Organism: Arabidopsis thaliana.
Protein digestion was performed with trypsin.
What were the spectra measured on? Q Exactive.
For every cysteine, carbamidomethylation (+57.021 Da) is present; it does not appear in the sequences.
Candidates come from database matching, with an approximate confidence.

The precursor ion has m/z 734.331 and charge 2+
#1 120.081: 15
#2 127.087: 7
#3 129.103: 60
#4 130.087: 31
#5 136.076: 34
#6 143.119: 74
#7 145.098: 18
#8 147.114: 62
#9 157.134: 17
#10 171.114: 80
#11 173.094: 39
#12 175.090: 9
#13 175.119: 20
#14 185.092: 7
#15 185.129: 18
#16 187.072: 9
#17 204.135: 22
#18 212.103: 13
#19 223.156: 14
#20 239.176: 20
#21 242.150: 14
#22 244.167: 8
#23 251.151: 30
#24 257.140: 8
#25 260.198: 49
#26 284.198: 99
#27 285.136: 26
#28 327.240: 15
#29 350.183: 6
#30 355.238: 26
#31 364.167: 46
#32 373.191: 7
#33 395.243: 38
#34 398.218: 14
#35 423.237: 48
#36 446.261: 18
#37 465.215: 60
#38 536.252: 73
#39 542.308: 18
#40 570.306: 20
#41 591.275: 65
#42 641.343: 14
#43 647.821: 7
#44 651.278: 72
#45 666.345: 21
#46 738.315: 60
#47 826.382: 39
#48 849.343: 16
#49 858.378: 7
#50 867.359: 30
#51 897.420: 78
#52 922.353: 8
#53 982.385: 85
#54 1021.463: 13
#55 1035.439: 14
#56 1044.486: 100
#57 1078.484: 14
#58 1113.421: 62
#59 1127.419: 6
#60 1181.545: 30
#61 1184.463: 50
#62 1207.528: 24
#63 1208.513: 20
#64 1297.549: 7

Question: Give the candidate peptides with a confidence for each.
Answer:
1. GILAMDESN(+0.98)ATCGK [near certain]

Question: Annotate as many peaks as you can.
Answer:
129.103	y1-H2O
130.087	y1-NH3
143.119	a2
145.098	int(AT-CO)
147.114	y1
157.134	int(LA-CO)
171.114	b2
173.094	int(AT)
185.129	int(LA)
187.072	int(N(+0.98)A)
204.135	y2
284.198	b3
327.240	a4
355.238	b4
364.167	y3
465.215	y4
536.252	y5
651.278	y6
738.315	y7
849.343	y8-H2O
867.359	y8
982.385	y9
1113.421	y10
1184.463	y11
1297.549	y12

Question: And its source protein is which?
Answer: Fructose-bisphosphate aldolase 2, chloroplastic (FBA2, Q944G9), residues 68 to 81; it is shared, with other genes numbering 1.

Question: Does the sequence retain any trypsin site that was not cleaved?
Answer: Missed sites: 0.